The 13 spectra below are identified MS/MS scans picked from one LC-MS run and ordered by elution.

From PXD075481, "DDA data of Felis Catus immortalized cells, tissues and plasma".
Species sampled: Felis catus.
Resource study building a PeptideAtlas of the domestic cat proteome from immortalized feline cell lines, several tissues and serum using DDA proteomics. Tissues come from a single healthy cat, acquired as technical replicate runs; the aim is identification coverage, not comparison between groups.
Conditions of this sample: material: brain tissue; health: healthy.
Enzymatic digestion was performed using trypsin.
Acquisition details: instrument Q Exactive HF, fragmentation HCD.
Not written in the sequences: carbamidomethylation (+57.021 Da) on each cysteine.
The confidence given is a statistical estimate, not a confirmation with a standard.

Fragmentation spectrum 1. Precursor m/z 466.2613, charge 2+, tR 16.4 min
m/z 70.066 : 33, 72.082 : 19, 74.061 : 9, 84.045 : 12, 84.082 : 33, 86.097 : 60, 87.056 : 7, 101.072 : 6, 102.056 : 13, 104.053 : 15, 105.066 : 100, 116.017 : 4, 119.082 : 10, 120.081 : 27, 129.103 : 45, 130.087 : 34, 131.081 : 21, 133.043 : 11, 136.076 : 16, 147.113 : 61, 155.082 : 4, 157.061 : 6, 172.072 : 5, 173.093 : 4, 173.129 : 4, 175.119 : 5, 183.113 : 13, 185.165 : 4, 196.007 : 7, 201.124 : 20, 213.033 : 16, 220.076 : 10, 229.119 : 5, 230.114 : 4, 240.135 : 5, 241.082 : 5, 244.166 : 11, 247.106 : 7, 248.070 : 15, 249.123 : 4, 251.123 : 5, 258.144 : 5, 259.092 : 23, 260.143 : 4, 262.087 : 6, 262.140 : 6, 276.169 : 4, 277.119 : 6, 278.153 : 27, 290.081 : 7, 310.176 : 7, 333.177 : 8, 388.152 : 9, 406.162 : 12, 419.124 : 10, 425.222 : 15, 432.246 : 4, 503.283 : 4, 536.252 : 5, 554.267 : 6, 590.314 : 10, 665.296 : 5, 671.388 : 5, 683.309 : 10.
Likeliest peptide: EVISAVADK (confident)
Fragment matches: [(72.082, "immonium V"), (84.045, "immonium E-H2O"), (84.082, "immonium K-NH3"), (86.097, "immonium L/I"), (102.056, "a1"), (129.103, "y1-H2O"), (130.087, "y1-NH3"), (147.113, "y1"), (201.124, "a2"), (229.119, "b2"), (240.135, "internal SAV-H2O"), (258.144, "internal SAV"), (262.140, "y2"), (333.177, "y3"), (432.246, "y4"), (503.283, "y5"), (590.314, "y6")]

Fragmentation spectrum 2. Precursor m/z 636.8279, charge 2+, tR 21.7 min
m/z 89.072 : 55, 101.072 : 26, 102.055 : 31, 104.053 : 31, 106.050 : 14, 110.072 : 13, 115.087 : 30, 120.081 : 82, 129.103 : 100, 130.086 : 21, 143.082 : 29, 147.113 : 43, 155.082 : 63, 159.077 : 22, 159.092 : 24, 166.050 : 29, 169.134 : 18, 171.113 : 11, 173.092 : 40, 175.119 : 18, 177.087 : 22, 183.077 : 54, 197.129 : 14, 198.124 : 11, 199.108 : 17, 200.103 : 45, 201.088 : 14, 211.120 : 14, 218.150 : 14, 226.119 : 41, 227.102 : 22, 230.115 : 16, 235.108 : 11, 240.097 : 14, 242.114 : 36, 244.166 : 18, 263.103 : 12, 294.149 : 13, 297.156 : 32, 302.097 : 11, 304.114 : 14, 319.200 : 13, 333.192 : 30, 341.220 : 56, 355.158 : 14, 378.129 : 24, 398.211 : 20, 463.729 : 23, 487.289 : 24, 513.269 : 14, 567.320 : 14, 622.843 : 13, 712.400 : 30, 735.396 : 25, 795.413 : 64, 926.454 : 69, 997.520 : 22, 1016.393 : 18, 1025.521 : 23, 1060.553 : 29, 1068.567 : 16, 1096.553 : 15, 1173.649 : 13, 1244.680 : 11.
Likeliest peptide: ARPQQVDMVAAS (fairly confident)
Fragment matches: [(101.072, "immonium Q"), (104.053, "immonium M"), (106.050, "y1"), (159.077, "y2-H2O"), (177.087, "y2"), (211.120, "b2-NH3"), (230.115, "y3-H2O"), (398.211, "b7(2+)"), (463.729, "b8(2+)"), (513.269, "b9(2+)"), (795.413, "b7"), (926.454, "b8"), (1025.521, "b9"), (1068.567, "a10"), (1096.553, "b10")]
Looks chimeric with: AQPGSPQALGGPHGPAPATAK (3+), giving y1 147.113, b2 200.103, y2 218.150, b3 297.156, y3 319.200, y5 487.289, y8 712.400, y12 1060.553, y13 1173.649, y14 1244.680

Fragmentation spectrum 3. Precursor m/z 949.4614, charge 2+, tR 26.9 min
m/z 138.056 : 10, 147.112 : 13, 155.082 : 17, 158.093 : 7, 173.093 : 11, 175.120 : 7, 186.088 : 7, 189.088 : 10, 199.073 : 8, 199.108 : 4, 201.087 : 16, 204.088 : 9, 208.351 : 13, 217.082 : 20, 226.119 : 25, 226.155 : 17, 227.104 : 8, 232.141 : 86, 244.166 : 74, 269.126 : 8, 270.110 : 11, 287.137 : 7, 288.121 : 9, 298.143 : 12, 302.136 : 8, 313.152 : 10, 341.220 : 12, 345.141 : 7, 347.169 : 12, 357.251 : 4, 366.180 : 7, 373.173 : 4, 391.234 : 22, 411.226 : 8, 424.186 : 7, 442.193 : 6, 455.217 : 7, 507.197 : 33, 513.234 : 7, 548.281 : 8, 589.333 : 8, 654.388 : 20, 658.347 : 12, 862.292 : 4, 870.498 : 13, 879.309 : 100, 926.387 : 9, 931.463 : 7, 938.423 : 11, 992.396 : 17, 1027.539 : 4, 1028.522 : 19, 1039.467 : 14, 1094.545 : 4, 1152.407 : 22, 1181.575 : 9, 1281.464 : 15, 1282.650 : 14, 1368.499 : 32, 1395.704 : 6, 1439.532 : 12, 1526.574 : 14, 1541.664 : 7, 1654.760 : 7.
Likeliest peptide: SEQGTLTSSESHPEAIPK (confident)
Fragment matches: [(147.112, "y1"), (189.088, "a2"), (199.073, "b2-H2O"), (217.082, "b2"), (226.155, "y2-H2O"), (244.166, "y2"), (269.126, "internal QGT-H2O"), (287.137, "internal QGT"), (298.143, "internal PEA"), (345.141, "b3"), (357.251, "y3"), (411.226, "internal PEAI"), (654.388, "y6"), (1094.545, "y10"), (1181.575, "y11"), (1282.650, "y12"), (1395.704, "y13"), (1541.664, "b15"), (1654.760, "b16")]

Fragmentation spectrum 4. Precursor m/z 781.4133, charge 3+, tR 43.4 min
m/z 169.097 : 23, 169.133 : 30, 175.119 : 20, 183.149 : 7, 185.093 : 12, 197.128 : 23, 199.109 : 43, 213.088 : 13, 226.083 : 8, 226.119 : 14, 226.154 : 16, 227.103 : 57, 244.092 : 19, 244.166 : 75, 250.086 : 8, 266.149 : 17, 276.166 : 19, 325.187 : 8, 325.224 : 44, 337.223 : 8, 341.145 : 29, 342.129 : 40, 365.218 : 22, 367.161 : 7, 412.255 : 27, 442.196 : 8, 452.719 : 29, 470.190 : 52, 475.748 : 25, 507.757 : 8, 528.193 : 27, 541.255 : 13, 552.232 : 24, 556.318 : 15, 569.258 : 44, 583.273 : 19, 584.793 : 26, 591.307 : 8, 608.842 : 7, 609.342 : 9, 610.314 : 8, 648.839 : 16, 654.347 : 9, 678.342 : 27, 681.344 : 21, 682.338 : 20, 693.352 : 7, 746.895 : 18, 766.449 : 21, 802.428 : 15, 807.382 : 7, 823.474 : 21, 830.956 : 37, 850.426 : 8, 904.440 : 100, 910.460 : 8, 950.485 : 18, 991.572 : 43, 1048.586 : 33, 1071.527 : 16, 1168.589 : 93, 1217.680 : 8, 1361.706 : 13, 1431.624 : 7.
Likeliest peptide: IPENEVPAPVKPGPDTTSTPAPK (fairly confident)
Fragment matches: [(183.149, "a2"), (226.154, "y2-H2O"), (244.166, "y2"), (266.149, "internal PAP"), (325.224, "internal PVK"), (341.145, "internal PEN"), (365.218, "internal VPAP"), (367.161, "internal PGPD"), (412.255, "y4"), (470.190, "internal PENE"), (507.757, "y10(2+)"), (569.258, "internal PENEV"), (583.273, "b5"), (584.793, "y12(2+)"), (648.839, "y13(2+)"), (654.347, "a6"), (682.338, "b6"), (746.895, "y15(2+)"), (802.428, "y8"), (830.956, "y17(2+)"), (850.426, "b8"), (1071.527, "y11"), (1168.589, "y12")]
Looks chimeric with: GETGPAGPAGPIGPVGAR (2+), giving y1 175.119, y6 556.318, y9 823.474, y11 991.572, y12 1048.586

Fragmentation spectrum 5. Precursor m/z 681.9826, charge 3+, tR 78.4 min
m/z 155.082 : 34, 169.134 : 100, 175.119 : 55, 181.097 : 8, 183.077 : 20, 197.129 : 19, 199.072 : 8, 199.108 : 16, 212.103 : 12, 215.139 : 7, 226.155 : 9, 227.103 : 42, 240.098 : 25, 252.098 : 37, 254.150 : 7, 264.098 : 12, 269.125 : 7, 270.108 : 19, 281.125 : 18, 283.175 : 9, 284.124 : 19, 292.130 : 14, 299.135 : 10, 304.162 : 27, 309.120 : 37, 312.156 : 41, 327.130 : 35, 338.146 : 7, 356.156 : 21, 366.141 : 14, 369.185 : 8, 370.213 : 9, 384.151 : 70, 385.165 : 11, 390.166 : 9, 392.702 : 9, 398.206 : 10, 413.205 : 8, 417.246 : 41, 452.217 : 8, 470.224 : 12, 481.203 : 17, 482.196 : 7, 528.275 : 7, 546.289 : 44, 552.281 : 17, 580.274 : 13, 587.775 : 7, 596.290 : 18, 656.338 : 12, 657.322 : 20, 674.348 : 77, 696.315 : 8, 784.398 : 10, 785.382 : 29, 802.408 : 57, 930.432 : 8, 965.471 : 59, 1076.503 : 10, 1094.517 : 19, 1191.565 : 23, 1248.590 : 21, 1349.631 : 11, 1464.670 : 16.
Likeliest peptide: (pyro)-QASGGPVDTGPEYQQELER (confident)
Fragment matches: [(155.082, "a2"), (169.134, "internal PV-CO"), (175.119, "y1"), (183.077, "b2"), (197.129, "internal PV"), (199.108, "internal PE-CO"), (212.103, "internal GGP"), (227.103, "internal PE"), (252.098, "b3-H2O"), (254.150, "internal GPV"), (270.108, "b3"), (284.124, "internal GPE"), (292.130, "internal YQ"), (299.135, "a4"), (304.162, "y2"), (309.120, "b4-H2O"), (312.156, "internal PVD"), (327.130, "b4"), (356.156, "a5"), (366.141, "b5-H2O"), (384.151, "b5"), (390.166, "internal PEY"), (392.702, "y6-H2O(2+)"), (413.205, "internal PVDT"), (417.246, "y3"), (470.224, "internal PVDTG"), (481.203, "b6"), (528.275, "y4-H2O"), (546.289, "y4"), (552.281, "a7"), (580.274, "b7"), (587.775, "y9-NH3(2+)"), (596.290, "y9(2+)"), (656.338, "y5-H2O"), (657.322, "y5-NH3"), (674.348, "y5"), (784.398, "y6-H2O"), (785.382, "y6-NH3"), (802.408, "y6"), (965.471, "y7"), (1076.503, "y8-H2O"), (1094.517, "y8"), (1191.565, "y9"), (1248.590, "y10"), (1349.631, "y11"), (1464.670, "y12")]

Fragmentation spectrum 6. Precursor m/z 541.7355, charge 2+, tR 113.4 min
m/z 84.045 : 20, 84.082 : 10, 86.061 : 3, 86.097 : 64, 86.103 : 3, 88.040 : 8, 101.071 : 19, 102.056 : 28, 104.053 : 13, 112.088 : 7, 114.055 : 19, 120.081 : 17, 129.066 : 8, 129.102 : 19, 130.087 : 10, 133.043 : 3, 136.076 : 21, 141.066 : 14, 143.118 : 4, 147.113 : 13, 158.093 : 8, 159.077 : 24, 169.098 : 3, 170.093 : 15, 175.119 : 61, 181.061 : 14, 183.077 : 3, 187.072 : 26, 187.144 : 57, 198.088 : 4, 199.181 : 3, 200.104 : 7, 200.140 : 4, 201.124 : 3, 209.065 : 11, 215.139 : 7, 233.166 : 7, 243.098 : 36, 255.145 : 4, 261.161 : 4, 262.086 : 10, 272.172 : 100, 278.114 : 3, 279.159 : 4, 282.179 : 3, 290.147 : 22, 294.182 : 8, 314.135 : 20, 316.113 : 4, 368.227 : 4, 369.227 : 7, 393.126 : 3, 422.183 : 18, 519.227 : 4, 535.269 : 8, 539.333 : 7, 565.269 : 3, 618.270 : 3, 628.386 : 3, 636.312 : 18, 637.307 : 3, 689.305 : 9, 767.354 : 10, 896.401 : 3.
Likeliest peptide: GEEMTLSCR (confident)
Fragment matches: [(84.045, "immonium E-H2O"), (86.097, "immonium L/I"), (102.056, "immonium E"), (104.053, "immonium M"), (112.088, "immonium R-NH3"), (133.043, "immonium C(cam)"), (158.093, "y1-NH3"), (159.077, "a2"), (175.119, "y1"), (187.072, "b2"), (316.113, "b3"), (422.183, "y3"), (535.269, "y4"), (636.312, "y5"), (767.354, "y6"), (896.401, "y7")]

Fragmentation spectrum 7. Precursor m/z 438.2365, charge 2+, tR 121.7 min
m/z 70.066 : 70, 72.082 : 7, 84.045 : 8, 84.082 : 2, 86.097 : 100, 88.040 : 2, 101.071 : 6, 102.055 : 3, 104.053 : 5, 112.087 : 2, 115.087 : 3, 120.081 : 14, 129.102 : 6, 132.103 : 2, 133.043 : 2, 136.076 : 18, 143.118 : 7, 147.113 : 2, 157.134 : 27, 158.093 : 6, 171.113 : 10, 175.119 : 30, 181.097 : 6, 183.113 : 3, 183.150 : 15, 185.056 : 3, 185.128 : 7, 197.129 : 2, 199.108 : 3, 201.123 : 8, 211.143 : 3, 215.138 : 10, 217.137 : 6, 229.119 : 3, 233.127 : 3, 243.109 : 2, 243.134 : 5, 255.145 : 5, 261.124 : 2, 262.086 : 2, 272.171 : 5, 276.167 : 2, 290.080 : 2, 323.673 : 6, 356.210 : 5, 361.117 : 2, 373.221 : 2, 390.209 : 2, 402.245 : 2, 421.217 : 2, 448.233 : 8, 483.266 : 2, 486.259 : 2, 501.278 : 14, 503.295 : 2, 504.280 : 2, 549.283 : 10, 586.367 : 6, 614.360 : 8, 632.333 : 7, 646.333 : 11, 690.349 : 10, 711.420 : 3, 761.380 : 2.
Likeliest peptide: SRELNTR (fairly confident)
Fragment matches: [(84.045, "immonium E-H2O"), (86.097, "immonium L/I"), (102.055, "immonium E"), (112.087, "immonium R-NH3"), (158.093, "y1-NH3"), (175.119, "y1"), (276.167, "y2"), (390.209, "y3"), (486.259, "b4"), (503.295, "y4"), (632.333, "y5")]

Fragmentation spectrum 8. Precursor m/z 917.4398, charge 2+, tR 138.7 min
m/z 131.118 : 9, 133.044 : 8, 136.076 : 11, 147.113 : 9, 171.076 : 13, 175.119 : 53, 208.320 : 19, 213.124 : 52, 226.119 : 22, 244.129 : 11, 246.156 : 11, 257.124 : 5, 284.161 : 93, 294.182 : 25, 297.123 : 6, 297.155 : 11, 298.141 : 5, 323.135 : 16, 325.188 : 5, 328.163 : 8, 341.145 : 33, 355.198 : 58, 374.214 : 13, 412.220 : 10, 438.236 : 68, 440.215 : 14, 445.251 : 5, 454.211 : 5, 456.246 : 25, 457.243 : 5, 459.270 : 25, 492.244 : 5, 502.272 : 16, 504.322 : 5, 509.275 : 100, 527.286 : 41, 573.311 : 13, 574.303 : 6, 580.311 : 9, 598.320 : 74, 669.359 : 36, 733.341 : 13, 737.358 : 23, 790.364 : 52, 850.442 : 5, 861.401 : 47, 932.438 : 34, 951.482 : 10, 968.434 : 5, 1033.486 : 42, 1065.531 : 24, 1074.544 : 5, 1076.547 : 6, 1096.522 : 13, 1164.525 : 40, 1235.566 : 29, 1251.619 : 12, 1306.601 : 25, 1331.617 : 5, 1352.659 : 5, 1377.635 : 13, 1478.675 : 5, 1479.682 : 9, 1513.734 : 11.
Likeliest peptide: (pyro)-QPLCTSVNTIYDNAVR (fairly confident)
Fragment matches: [(133.044, "immonium C(cam)"), (136.076, "immonium Y"), (175.119, "y1"), (294.182, "a3"), (459.270, "y4"), (574.303, "y5"), (737.358, "y6"), (850.442, "y7"), (951.482, "y8"), (1065.531, "y9"), (1251.619, "y11"), (1352.659, "y12")]

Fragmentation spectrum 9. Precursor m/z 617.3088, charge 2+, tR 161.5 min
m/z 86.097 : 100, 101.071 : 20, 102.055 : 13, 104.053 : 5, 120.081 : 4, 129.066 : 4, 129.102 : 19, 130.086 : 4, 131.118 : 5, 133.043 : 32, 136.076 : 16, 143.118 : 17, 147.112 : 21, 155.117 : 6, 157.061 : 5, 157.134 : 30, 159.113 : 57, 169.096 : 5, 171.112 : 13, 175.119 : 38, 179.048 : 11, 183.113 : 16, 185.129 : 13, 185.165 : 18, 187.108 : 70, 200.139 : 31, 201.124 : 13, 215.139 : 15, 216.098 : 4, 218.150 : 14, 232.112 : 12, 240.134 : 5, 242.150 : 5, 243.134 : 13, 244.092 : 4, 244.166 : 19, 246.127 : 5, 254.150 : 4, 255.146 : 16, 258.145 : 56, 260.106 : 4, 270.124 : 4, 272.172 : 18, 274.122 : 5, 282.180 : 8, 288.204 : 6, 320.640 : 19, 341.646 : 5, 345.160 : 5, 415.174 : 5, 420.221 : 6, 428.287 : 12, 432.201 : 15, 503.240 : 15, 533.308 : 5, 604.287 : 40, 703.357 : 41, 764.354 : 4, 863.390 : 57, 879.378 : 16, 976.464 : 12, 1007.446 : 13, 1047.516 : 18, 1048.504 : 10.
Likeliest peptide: SVALCVTACPR (confident)
Fragment matches: [(86.097, "immonium L/I"), (133.043, "immonium C(cam)"), (143.118, "internal VA-CO"), (157.134, "internal AL-CO"), (159.113, "a2"), (169.096, "b2-H2O"), (171.112, "internal VA"), (175.119, "y1"), (183.113, "internal VT-H2O"), (185.129, "internal AL"), (187.108, "b2"), (201.124, "internal VT"), (232.112, "internal CV-CO"), (240.134, "b3-H2O"), (246.127, "internal LC-CO"), (255.146, "y2-NH3"), (258.145, "b3"), (260.106, "internal CV"), (272.172, "y2"), (274.122, "internal LC"), (345.160, "internal ALC"), (415.174, "y3-NH3"), (432.201, "y3"), (503.240, "y4"), (604.287, "y5"), (703.357, "y6"), (863.390, "y7"), (976.464, "y8"), (1047.516, "y9")]

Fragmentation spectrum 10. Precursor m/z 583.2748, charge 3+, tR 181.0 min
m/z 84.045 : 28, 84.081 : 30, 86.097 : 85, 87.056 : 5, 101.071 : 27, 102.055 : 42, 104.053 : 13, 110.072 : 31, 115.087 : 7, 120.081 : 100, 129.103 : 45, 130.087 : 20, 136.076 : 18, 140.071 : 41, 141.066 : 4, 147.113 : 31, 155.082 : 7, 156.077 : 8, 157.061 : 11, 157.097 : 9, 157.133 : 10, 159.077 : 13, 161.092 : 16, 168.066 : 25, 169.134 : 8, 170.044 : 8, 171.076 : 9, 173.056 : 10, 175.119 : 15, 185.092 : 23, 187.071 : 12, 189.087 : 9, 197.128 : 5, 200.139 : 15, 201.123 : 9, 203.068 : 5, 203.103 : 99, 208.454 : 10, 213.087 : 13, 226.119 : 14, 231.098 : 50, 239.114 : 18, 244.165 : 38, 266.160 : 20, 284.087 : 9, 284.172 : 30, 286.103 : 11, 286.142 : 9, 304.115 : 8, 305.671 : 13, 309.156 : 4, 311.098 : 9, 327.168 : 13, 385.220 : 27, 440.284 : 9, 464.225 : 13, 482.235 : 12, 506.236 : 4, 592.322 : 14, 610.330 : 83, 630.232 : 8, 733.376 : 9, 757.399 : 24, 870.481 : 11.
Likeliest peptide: TEGDSSATELFPQTHK (fairly confident)
Fragment matches: [(84.045, "immonium E-H2O"), (84.081, "immonium K-NH3"), (86.097, "immonium L/I"), (101.071, "immonium Q"), (102.055, "immonium E"), (110.072, "immonium H"), (120.081, "immonium F"), (129.103, "y1-H2O"), (130.087, "y1-NH3"), (141.066, "internal SA-H2O"), (147.113, "y1"), (159.077, "internal SA"), (173.056, "internal GD"), (187.071, "internal EG"), (203.068, "internal DS"), (203.103, "a2"), (213.087, "b2-H2O"), (226.119, "internal PQ"), (231.098, "b2"), (239.114, "internal TH"), (266.160, "y2-H2O"), (284.172, "y2"), (305.671, "y5(2+)"), (309.156, "internal PQT-H2O"), (327.168, "internal PQT"), (385.220, "y3"), (464.225, "internal PQTH"), (592.322, "y5-H2O"), (610.330, "y5"), (630.232, "b7-H2O"), (757.399, "y6"), (870.481, "y7")]

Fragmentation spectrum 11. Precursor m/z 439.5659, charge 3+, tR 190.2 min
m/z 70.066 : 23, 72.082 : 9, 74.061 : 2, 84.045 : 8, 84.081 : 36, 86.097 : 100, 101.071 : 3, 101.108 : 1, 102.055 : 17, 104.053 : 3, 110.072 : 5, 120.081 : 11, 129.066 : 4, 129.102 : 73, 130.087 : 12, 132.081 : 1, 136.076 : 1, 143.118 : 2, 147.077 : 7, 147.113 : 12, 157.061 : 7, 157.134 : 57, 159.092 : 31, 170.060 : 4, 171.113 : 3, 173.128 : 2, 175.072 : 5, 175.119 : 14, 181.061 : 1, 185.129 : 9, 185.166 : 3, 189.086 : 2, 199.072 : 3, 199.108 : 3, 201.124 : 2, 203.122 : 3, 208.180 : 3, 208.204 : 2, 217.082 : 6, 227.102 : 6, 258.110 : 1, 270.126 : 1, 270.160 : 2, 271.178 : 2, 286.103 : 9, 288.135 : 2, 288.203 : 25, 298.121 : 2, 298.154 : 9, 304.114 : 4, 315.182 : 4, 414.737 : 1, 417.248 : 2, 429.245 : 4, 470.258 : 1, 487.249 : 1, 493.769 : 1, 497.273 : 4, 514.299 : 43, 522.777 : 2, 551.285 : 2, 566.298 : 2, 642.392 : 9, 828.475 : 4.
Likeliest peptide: SKDEPQRDTLK (fairly confident)
Fragment matches: [(70.066, "immonium P"), (74.061, "y1(2+)"), (84.045, "immonium E-H2O"), (84.081, "immonium K-NH3"), (86.097, "immonium L/I"), (101.071, "immonium Q"), (101.108, "immonium K"), (102.055, "immonium E"), (129.102, "y1-H2O"), (130.087, "y1-NH3"), (147.113, "y1"), (199.108, "b2-NH3"), (270.126, "b5-H2O(2+)"), (429.245, "y7(2+)"), (493.769, "y8(2+)"), (551.285, "y9(2+)")]
Looks chimeric with: ALSSEWKPEIR (3+), giving y1 175.119, b2 185.129, y2 288.203, y3 417.248, y4 514.299, y5 642.392, y6 828.475

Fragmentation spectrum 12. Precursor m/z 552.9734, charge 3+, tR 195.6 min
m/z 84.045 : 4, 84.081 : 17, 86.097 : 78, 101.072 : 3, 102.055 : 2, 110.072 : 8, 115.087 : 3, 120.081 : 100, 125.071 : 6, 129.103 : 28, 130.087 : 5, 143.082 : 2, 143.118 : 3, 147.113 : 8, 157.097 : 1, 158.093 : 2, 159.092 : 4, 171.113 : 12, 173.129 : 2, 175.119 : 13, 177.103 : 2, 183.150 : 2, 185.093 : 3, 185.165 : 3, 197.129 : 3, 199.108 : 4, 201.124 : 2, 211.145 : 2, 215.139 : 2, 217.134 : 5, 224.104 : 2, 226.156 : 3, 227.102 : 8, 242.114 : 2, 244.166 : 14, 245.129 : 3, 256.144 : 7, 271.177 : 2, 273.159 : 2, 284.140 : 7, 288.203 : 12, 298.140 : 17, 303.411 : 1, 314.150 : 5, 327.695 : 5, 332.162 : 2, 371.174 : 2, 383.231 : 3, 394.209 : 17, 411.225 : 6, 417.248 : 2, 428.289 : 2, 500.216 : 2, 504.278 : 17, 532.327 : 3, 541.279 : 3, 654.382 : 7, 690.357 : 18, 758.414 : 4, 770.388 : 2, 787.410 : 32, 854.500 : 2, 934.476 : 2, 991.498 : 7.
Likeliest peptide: IGFGPSPFSLPEALPK (fairly confident)
Fragment matches: [(84.045, "immonium E-H2O"), (84.081, "immonium K-NH3"), (86.097, "immonium L/I"), (102.055, "immonium E"), (120.081, "immonium F"), (129.103, "y1-H2O"), (130.087, "y1-NH3"), (143.118, "a2"), (147.113, "y1"), (157.097, "internal PS-CO"), (171.113, "b2"), (173.129, "internal SL-CO"), (183.150, "internal LP-CO"), (185.093, "internal PS"), (199.108, "internal PE-CO"), (201.124, "internal SL"), (211.145, "internal LP"), (217.134, "internal PF-CO"), (224.104, "internal GPS-H2O"), (226.156, "y2-H2O"), (227.102, "internal PE"), (242.114, "internal GPS"), (244.166, "y2"), (245.129, "internal PF"), (298.140, "internal PEA"), (314.150, "internal SPF-H2O"), (327.695, "y6(2+)"), (332.162, "internal SPF"), (411.225, "internal LPEA"), (428.289, "y4"), (541.279, "b6-H2O"), (654.382, "y6"), (854.500, "y8")]

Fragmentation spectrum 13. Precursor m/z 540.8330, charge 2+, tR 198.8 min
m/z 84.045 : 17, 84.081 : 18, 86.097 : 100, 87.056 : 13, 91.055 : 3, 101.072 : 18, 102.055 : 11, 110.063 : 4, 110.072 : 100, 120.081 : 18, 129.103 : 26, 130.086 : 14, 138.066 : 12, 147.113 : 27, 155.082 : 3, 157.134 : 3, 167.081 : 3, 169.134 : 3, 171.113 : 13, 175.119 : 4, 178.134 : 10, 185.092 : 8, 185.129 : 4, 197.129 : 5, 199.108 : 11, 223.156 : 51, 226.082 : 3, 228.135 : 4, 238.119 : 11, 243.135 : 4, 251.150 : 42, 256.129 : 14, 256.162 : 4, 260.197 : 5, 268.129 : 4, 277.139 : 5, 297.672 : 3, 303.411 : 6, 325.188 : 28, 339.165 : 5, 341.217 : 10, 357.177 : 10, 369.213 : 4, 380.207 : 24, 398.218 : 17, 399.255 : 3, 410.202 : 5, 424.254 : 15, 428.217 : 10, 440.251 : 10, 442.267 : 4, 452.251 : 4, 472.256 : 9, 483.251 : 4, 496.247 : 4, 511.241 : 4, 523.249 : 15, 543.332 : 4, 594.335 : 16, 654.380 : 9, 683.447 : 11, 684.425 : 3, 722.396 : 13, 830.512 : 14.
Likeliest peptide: HLFPVQVIK (confident)
Fragment matches: [(84.045, "immonium Q-NH3"), (84.081, "immonium K-NH3"), (86.097, "immonium L/I"), (101.072, "immonium Q"), (110.072, "immonium H"), (120.081, "immonium F"), (129.103, "y1-H2O"), (130.086, "y1-NH3"), (147.113, "y1"), (169.134, "internal PV-CO"), (197.129, "internal PV"), (223.156, "a2"), (228.135, "internal VQ"), (251.150, "b2"), (260.197, "y2"), (297.672, "b5(2+)"), (325.188, "internal PVQ"), (341.217, "internal QVI"), (380.207, "b3-H2O"), (398.218, "b3"), (424.254, "internal PVQV"), (472.256, "internal FPVQ"), (594.335, "b5"), (683.447, "y6"), (722.396, "b6"), (830.512, "y7")]